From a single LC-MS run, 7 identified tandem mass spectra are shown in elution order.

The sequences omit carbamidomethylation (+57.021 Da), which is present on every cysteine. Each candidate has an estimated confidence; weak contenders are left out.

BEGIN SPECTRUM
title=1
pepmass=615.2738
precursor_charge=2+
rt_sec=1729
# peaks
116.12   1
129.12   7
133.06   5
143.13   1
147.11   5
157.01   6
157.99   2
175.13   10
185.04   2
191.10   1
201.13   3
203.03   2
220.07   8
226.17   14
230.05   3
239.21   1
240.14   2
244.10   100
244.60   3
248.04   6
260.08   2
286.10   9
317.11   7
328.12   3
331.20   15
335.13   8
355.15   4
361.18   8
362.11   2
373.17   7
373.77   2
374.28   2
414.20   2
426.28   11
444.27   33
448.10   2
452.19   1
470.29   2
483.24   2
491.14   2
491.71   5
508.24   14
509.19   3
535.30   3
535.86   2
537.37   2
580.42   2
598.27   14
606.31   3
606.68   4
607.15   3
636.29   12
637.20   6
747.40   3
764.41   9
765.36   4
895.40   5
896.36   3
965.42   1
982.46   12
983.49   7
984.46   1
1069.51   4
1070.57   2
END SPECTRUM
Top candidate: CSSMQKFGER
ID confidence: 99%
PTMs: only the fixed ones
Error: +0.1 ppm
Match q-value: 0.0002
Measured neutral mass: 1228.533 Da
Ions assigned: 175.13 y1; 361.18 y3; 508.24 y4; 636.29 y5; 764.41 y6; 895.40 y7; 982.46 y8; 491.71 y8++; 1069.51 y9; 535.30 y9++; 248.04 b2; 335.13 b3; 157.01 y1-H2O; 286.10 y2-H2O; 747.40 y6-NH3; 230.05 b2-H2O; 317.11 b3-H2O; 426.28 b7-H2O++; 133.06 a1; 220.07 a2; 606.31 prec-H2O++; 362.11 y3 13C; 509.19 y4 13C; 637.20 y5 13C; 765.36 y6 13C; 896.36 y7 13C; 983.49 y8 13C; 1070.57 y9 13C

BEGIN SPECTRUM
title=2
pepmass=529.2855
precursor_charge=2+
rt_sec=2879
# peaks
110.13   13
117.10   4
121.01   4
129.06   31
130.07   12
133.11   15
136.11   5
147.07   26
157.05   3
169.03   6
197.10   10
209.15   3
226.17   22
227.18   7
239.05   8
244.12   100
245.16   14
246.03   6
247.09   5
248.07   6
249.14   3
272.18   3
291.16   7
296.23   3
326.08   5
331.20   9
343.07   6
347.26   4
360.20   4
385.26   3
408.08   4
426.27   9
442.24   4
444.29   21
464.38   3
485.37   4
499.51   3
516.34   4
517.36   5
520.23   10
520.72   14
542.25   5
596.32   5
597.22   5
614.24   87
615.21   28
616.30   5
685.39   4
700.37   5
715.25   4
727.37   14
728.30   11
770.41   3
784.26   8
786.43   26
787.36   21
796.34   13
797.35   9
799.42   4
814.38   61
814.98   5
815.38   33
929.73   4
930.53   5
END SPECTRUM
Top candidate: (ac)-SGRVGDLSPK
ID confidence: 99%
PTMs: acetylation on the N-terminus
Error: +0.1 ppm
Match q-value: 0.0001
Measured neutral mass: 1056.556 Da
Ions assigned: 147.07 y1; 244.12 y2; 331.20 y3; 444.29 y4; 343.07 b3; 442.24 b4; 614.24 b6; 727.37 b7; 814.38 b8; 129.06 y1-H2O; 226.17 y2-H2O; 426.27 y4-H2O; 542.25 y5-NH3; 169.03 b2-H2O; 326.08 b3-NH3; 596.32 b6-H2O; 796.34 b8-H2O; 786.43 a8; 520.23 prec-H2O++; 615.21 b6 13C

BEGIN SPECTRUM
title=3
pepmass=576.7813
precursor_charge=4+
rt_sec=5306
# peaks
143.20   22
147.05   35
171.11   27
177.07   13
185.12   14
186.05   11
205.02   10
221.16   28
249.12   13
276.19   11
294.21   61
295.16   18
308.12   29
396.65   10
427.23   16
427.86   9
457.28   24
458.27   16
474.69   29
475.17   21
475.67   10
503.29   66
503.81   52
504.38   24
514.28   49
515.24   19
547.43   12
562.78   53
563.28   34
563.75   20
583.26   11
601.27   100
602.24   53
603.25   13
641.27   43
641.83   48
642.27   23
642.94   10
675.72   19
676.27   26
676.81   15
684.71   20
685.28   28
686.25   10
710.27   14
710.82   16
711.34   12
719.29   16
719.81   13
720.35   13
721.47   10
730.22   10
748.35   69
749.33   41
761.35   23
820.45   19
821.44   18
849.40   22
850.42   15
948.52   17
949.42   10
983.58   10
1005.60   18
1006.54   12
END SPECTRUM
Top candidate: AVQHREVQGFESSTFSGYFK
ID confidence: 99%
PTMs: none
Error: -0.4 ppm
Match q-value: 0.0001
Measured neutral mass: 2303.096 Da
Ions assigned: 147.05 y1; 294.21 y2; 457.28 y3; 514.28 y4; 601.27 y5; 748.35 y6; 849.40 y7; 171.11 b2; 820.45 b7; 948.52 b8; 1005.60 b9; 503.29 b9++; 641.27 b11++; 685.28 b12++; 276.19 y2-H2O; 583.26 y5-H2O; 143.20 a2; 515.24 y4 13C; 749.33 y6 13C; 850.42 y7 13C; 949.42 b8 13C; 1006.54 b9 13C

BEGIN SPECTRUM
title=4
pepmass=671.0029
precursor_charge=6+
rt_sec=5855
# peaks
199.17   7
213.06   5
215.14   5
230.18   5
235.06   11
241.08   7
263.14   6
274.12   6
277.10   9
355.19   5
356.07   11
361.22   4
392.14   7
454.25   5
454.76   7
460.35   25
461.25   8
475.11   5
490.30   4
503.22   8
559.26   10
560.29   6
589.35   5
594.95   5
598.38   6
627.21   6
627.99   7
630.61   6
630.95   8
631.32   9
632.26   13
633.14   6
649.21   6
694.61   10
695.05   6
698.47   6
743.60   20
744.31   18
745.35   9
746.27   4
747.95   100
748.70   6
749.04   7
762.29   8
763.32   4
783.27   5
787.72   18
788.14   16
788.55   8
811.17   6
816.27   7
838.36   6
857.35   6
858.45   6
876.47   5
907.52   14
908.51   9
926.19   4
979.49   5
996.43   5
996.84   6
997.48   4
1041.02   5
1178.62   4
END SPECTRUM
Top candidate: QEDFELLCPDGTRKPVKDFASCHLAQAPNHVVVSR
ID confidence: 90%
PTMs: only the fixed ones
Error: +0.1 ppm
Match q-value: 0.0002
Measured neutral mass: 4019.974 Da
Ions assigned: 361.22 y3; 460.35 y4; 559.26 y5; 907.52 y8; 649.21 b5; 762.29 b6; 241.08 b2-NH3; 355.19 b3-H2O; 356.07 b3-NH3; 503.22 b4-NH3; 631.32 b5-H2O; 632.26 b5-NH3; 744.31 b6-H2O; 857.35 b7-H2O; 230.18 a2; 461.25 y4 13C; 633.14 b5-NH3 13C; 745.35 b6-H2O 13C; 763.32 b6 13C; 908.51 y8 13C

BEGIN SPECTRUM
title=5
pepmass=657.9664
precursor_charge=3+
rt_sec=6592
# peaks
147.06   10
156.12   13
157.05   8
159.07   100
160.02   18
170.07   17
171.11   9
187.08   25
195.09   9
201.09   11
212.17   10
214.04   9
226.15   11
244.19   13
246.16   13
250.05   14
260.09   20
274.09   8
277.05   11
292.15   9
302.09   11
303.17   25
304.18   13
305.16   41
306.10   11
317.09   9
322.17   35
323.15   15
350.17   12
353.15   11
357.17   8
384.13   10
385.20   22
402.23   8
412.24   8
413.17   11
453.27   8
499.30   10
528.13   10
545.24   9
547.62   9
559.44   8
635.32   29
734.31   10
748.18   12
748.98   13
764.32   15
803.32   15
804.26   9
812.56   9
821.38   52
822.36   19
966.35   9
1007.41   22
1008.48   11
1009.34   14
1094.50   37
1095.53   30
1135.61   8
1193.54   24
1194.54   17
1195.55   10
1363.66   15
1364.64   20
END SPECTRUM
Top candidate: WYQMGIVSWGEGCDRK
ID confidence: 99%
PTMs: only the fixed ones
Error: +0.3 ppm
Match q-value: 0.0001
Measured neutral mass: 1970.877 Da
Ions assigned: 147.06 y1; 303.17 y2; 635.32 y5; 764.32 y6; 821.38 y7; 1007.41 y8; 1094.50 y9; 547.62 y9++; 1193.54 y10; 1363.66 y12; 748.18 y13++; 350.17 b2; 305.16 b4++; 402.23 y7-H2O++; 322.17 a2; 159.07 imm. W; 822.36 y7 13C; 1008.48 y8 13C; 1095.53 y9 13C; 1194.54 y10 13C

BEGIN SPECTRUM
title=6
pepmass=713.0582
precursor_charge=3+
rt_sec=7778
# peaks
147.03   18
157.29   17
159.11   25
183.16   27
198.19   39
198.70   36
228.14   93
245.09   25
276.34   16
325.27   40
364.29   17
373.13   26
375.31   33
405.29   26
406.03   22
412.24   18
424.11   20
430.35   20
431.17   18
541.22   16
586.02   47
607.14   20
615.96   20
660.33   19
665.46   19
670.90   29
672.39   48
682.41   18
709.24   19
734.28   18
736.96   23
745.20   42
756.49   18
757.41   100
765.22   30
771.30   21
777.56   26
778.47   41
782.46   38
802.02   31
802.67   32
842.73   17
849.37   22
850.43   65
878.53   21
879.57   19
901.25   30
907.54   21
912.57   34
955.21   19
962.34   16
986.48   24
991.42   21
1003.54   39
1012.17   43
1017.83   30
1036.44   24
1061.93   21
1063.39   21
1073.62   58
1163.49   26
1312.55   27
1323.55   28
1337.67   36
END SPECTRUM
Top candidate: LPNIPHQCWLTLQYLLK
ID confidence: 98%
PTMs: only the fixed ones
Error: -1.2 ppm
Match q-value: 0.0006
Measured neutral mass: 2136.153 Da
Ions assigned: 147.03 y1; 373.13 y3; 777.56 y6; 878.53 y7; 1337.67 y10; 850.43 y13++; 325.27 b3; 672.39 b6; 955.21 y15-H2O++; 782.46 b7-H2O; 183.16 a2; 159.11 imm. W

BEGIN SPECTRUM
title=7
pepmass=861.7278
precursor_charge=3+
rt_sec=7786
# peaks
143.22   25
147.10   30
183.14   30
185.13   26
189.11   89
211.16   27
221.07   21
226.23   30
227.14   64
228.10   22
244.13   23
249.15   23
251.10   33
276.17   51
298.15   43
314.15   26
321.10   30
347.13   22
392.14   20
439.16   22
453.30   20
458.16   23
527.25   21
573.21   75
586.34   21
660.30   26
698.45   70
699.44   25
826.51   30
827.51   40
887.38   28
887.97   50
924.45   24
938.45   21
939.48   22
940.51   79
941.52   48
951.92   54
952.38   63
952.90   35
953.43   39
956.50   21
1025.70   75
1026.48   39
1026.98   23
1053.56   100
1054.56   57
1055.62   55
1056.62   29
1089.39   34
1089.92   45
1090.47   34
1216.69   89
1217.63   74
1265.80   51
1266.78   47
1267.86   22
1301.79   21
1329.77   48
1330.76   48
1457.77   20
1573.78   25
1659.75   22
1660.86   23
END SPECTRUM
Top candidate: TYREYLNLYLQDSPEACDYGL
ID confidence: 99%
PTMs: only the fixed ones
Error: -0.8 ppm
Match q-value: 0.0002
Measured neutral mass: 2582.162 Da
Ions assigned: 189.11 y2; 698.45 y6; 827.51 y7; 924.45 y8; 211.16 b3++; 826.51 b6; 940.51 b7; 1053.56 b8; 527.25 b8++; 1216.69 b9; 1329.77 b10; 1457.77 b11; 1659.75 b13; 699.44 y6 13C; 941.52 b7 13C; 1054.56 b8 13C; 1217.63 b9 13C; 1330.76 b10 13C; 1660.86 b13 13C

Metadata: Material from Mus musculus was analysed. Protein digestion was performed with trypsin. Fragments were measured at unit resolution, so match them within 0.5 m/z.